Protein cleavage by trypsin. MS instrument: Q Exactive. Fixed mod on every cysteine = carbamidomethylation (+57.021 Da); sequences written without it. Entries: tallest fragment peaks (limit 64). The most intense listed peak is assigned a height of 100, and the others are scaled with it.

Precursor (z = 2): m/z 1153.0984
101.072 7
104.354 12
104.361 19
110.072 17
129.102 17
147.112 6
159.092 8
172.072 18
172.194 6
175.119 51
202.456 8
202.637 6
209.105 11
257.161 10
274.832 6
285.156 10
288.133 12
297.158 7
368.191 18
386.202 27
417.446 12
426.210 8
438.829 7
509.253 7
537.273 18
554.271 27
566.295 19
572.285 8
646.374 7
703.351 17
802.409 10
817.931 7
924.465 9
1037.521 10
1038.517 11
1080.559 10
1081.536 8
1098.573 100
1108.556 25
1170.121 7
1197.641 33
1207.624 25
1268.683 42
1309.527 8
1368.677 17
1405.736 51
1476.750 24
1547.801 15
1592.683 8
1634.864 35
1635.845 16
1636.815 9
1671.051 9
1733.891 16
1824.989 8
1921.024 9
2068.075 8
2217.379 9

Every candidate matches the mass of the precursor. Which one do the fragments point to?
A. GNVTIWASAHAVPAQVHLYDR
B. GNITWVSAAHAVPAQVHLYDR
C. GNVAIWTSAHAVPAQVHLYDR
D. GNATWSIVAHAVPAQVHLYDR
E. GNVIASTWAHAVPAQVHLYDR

Answer: B

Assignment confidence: 99%
Annotated peaks:
mz,ion
101.07,imm. Q
110.07,imm. H
159.09,imm. W
172.07,b2
175.12,y1
209.11,int(AH)
257.16,a3
285.16,b3
288.13,int(TW)
297.16,int(PAQ)
368.19,b4-18
386.20,b4
554.27,b5-18
566.30,y4
572.29,b5
703.35,y5
802.41,y6
817.93,y15^2
1037.52,b10
1038.52,b10 isotope
1080.56,y9-18
1081.54,y9-17
1098.57,y9
1108.56,b11
1197.64,y10
1207.62,b12
1268.68,y11
1405.74,y12
1476.75,y13
1547.80,y14
1634.86,y15
1733.89,y16